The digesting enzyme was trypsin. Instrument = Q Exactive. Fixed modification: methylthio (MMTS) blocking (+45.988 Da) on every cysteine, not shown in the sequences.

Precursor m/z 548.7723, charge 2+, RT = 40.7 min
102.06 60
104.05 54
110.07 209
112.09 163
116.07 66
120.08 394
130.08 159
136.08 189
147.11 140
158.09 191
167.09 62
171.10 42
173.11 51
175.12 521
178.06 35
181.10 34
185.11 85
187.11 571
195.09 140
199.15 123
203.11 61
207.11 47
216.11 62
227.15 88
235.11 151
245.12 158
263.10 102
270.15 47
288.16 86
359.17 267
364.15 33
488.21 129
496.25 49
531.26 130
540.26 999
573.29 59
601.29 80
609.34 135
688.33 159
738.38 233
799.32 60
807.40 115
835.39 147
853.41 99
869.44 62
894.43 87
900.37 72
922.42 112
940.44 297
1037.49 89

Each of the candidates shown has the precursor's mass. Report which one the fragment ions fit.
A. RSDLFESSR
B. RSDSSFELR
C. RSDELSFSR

The answer is RSDELSFSR, option C.

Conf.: confident
Interpreted peaks:
102.06	immonium E
112.09	immonium R-NH3
120.08	immonium F
158.09	y1-NH3+
175.12	y1+
207.11	int SF-CO
235.11	int SF
359.17	b3+
488.21	b4+
496.25	y4+
540.26	precursor-NH3++
601.29	b5+
609.34	y5+
688.33	b6+
738.38	y6+
807.40	a7+
835.39	b7+
853.41	y7+
894.43	a8+
922.42	b8+
940.44	y8+